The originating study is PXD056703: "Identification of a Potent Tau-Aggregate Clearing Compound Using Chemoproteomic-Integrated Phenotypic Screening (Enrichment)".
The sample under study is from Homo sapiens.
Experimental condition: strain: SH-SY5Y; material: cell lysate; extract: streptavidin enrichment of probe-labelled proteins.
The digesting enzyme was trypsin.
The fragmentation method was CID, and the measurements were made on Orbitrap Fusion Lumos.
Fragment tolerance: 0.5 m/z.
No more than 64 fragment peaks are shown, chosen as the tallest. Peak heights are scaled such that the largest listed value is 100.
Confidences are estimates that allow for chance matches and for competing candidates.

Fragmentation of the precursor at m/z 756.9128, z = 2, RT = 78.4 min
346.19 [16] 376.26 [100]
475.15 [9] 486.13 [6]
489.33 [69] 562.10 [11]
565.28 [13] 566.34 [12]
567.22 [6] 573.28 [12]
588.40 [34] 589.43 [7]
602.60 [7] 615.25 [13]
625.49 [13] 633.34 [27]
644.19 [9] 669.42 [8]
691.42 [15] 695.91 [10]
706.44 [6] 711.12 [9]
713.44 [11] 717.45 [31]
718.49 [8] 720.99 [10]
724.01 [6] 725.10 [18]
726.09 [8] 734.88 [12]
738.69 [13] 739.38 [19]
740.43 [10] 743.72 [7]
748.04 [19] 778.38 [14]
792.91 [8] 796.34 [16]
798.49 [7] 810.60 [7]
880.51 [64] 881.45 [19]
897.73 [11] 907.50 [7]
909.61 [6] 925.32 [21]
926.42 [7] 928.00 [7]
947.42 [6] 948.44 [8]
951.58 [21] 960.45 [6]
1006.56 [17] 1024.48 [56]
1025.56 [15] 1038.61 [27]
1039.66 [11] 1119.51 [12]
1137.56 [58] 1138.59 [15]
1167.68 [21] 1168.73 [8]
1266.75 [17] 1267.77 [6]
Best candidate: M[Oxidation]VVESAYEVIK[TMT6plex]
Estimated confidence: secure
Modified residues: oxidation on M1 and a TMT 6/10/11-plex tag on K11
Calculated mass: 1511.8108 Da
Mass error: +0.1 ppm
Intensity explained: 69%
Backbone bonds with an ion: 9 of 10
From protein: L-lactate dehydrogenase B chain (LDHB, P07195)
Organism: Homo sapiens
Measured neutral mass: 1511.811 Da
Order taken from the database: M1-V2
Peak annotations: 346.19: b3, 376.26: y1, 475.15: b4, 489.33: y2, 588.40: y3, 589.43: y3+i, 615.25: b6-H2O, 633.34: b6, 717.45: y4, 718.49: y4+i, 748.04: precursor-H2O(2+), 778.38: b7-H2O, 796.34: b7, 880.51: y5, 881.45: y5+i, 907.50: b8-H2O, 925.32: b8, 926.42: b8+i, 951.58: y6, 1024.48: b9, 1025.56: b9+i, 1038.61: y7, 1039.66: y7+i, 1119.51: b10-H2O, 1137.56: b10, 1138.59: b10+i, 1167.68: y8, 1168.73: y8+i, 1266.75: y9, 1267.77: y9+i